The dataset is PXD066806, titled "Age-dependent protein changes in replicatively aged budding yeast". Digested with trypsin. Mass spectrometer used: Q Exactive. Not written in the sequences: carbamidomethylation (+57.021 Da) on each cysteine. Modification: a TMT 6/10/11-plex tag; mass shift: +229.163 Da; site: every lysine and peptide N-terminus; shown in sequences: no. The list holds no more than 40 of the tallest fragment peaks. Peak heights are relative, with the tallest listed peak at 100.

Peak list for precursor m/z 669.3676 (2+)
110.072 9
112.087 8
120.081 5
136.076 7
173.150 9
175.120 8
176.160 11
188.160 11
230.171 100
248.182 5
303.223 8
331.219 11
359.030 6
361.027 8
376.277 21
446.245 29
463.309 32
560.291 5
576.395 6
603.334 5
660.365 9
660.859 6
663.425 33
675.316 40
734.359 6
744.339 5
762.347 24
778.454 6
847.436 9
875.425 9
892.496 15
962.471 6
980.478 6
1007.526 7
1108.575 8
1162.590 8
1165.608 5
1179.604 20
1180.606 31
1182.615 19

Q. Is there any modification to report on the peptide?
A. No modification to report.

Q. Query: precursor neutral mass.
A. 1336.721 Da = 2 × (m/z − 1.00728).

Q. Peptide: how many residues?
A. It contains 8 residues.

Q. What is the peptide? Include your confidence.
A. TDNDSISK
Match confidence: very strong

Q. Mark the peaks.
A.
230.171 → intact tag
675.316 → b4
663.425 → y4
463.309 → y2
446.245 → b2
762.347 → b5
376.277 → y1
892.496 → y6
331.219 → b1
875.425 → b6
847.436 → a6
660.365 → prec-H2O^2+
303.223 → a1
1007.526 → y7
778.454 → y5
576.395 → y3
734.359 → a5
962.471 → b7
660.859 → prec-NH3^2+
560.291 → b3
744.339 → b5-H2O

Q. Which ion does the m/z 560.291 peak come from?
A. It is b3 at m/z 560.291: the first 3 residues (TDN), charge 1+.

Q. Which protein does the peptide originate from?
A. Transposon Ty1-DR6 Gag polyprotein (TY1A-DR6, P0CX70), residues 412 to 419 (shared; other genes: 45).